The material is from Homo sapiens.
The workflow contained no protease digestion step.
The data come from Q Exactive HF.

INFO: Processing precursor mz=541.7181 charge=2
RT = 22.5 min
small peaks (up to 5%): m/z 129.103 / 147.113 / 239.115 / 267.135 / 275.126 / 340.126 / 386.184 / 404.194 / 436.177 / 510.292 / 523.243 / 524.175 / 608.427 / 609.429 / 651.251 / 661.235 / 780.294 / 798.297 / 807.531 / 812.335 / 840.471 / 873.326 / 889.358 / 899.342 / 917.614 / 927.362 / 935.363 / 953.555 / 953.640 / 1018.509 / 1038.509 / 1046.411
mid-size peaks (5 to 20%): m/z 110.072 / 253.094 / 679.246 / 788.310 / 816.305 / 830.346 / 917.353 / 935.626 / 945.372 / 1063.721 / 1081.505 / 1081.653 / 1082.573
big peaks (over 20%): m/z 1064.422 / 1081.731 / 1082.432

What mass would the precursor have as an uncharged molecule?
The neutral mass is 1081.422 Da, from (m/z − 1.00728) × 2.

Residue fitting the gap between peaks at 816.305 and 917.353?
Measured gap 101.048 versus residue mass 101.048: a match to threonine (T).

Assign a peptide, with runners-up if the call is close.
HDSSDHHTF
Confidence in the match: 99%
Runners-up: none found

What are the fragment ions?
m/z 1082.43: precursor
m/z 679.25: b6
m/z 917.35: b8
m/z 816.31: b7
m/z 110.07: imm. H
m/z 945.37: y8
m/z 253.09: b2
m/z 830.35: y7
m/z 788.31: a7
m/z 899.34: b8-18
m/z 927.36: y8-18
m/z 651.25: a6
m/z 404.19: y3
m/z 812.34: y7-18
m/z 386.18: y3-18
m/z 267.14: y2
m/z 661.24: b6-18
m/z 523.24: y4-18
m/z 798.30: b7-18
m/z 340.13: b3
m/z 889.36: a8
m/z 524.18: b5-18

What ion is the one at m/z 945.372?
Assignment for m/z 945.372: y8, i.e. the last 8 residues (DSSDHHTF), charge 1+.